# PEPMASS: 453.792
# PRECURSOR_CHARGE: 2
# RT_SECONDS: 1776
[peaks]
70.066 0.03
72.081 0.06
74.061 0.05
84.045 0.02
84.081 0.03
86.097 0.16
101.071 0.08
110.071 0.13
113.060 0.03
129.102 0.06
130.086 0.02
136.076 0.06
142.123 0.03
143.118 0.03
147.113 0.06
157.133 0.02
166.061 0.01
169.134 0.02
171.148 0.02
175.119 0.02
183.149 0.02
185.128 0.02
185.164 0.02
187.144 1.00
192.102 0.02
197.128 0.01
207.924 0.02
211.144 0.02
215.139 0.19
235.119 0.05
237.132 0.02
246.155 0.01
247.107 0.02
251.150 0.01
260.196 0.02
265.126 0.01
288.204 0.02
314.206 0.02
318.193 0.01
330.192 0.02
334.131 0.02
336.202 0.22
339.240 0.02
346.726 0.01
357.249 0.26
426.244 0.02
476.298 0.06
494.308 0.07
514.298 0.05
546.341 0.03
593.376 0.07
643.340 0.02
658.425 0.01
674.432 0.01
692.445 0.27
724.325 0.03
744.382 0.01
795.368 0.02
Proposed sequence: TIVVHPLK (prob. 99%)
PTMs: none | Matched intensity: 80% | Bond coverage: 6 of 7 | Protein's organism: Amycolatopsis mediterranei | Measured neutral mass: 905.569 Da | Order not shown by the fragments: T1-I2
Identified fragments: {"147.11": "y1", "260.20": "y2", "357.25": "y3", "494.31": "y4", "593.38": "y5", "692.45": "y6", "346.73": "y6++", "215.14": "b2", "314.21": "b3", "129.10": "y1-H2O", "130.09": "y1-NH3", "339.24": "y3-H2O", "476.30": "y4-H2O", "197.13": "b2-H2O", "74.06": "a1", "187.14": "a2", "183.15": "internal-PL-CO", "211.14": "internal-PL", "235.12": "internal-HP", "237.13": "internal-VH", "336.20": "internal-VVH", "70.07": "imm. P", "72.08": "imm. V", "84.08": "imm. K-NH3", "86.10": "imm. L/I", "110.07": "imm. H"}

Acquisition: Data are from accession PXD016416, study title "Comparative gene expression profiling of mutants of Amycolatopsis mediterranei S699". The analysed material came from Amycolatopsis mediterranei S699. Conditions of this sample: material: cells. Proteins were cut into peptides with trypsin. MS/MS acquired on Q Exactive.